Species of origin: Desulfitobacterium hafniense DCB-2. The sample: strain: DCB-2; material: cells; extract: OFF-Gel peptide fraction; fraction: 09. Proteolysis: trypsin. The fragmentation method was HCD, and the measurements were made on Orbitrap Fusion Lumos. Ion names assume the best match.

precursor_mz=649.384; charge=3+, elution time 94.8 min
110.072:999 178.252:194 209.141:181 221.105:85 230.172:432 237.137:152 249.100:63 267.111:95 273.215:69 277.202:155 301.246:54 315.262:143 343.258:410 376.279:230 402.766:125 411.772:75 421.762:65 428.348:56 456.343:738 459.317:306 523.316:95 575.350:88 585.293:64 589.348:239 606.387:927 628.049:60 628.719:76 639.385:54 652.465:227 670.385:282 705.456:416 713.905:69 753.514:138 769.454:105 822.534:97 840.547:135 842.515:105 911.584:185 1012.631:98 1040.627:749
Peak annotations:
Imm-H	110.072
y3-CH4SO	606.387
b8	1040.627
b2	456.343
tag ion	230.172
y4-CH4SO	705.456
b1	343.258
y2-CH4SO	459.317
y3	670.385
b9^2	589.348
y1	376.279
b4	652.465
b7	911.584
HV-CO internal	209.141
HV internal	237.137
a1	315.262
b5	753.514
b6	840.547
y4	769.454
y5-CH4SO	842.515
a8	1012.631
b6-H2O	822.534
y2	523.316
EH internal	267.111
PVTSAE internal	585.293
EH-H2O internal	249.100
p-CH4SO^3	628.049
a2	428.348
Candidate: (tmt)-IIPVTSAEHVFM(ox)K(tmt) (confidence 0.99)
PTMs: a TMT 6/10/11-plex tag on the N-terminus, oxidation on M12 and a TMT 6/10/11-plex tag on K13 | Monoisotopic mass: 1945.1113 Da | Intensity explained: 87% | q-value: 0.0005 | Protein: TrkA-N domain protein (Dhaf_1585, B8FPB0) | Location: 184-196 | Measured neutral mass: 1945.130 Da | Order not fixed by the main ion series: P3-V4